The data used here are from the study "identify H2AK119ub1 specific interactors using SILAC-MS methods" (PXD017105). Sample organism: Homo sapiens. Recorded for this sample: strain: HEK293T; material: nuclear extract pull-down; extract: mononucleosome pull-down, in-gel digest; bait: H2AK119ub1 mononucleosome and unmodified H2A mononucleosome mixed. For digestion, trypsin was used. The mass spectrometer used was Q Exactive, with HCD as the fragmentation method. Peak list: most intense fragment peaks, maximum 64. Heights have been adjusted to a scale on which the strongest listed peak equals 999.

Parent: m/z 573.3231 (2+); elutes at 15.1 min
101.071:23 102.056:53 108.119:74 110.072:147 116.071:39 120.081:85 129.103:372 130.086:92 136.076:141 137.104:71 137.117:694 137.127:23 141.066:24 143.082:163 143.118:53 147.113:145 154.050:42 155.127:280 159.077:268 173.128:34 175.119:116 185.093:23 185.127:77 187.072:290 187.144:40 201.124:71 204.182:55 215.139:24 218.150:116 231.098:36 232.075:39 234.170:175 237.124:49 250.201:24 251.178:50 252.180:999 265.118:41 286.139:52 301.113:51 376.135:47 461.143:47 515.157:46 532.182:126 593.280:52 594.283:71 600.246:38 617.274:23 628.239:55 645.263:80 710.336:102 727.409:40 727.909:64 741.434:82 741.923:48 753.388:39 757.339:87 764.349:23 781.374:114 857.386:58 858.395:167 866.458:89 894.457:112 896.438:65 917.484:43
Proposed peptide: K[Label:13C(6)15N(2)]IC[Carbamidomethyl]ANDAIPK[Label:13C(6)15N(2)] (probable)
PTMs: a heavy SILAC label on K1, carbamidomethylation on C3 and a heavy SILAC label on K10 | Precursor mass error: +6.2 ppm | Bond coverage: 5 of 9 | Stretches of unproven order: K1-I2, C3-D6
Fragment ions: y1-H2O at 137.117; y1 at 155.127; y2-H2O at 234.170; b2 at 250.201; y2 at 252.180; int(AND) at 301.113; int(C[Carbamidomethyl]AND) at 461.143; b6 at 710.336; b7-NH3 at 764.349; b7 at 781.374; a8 at 866.458; b8 at 894.457; y8 at 896.438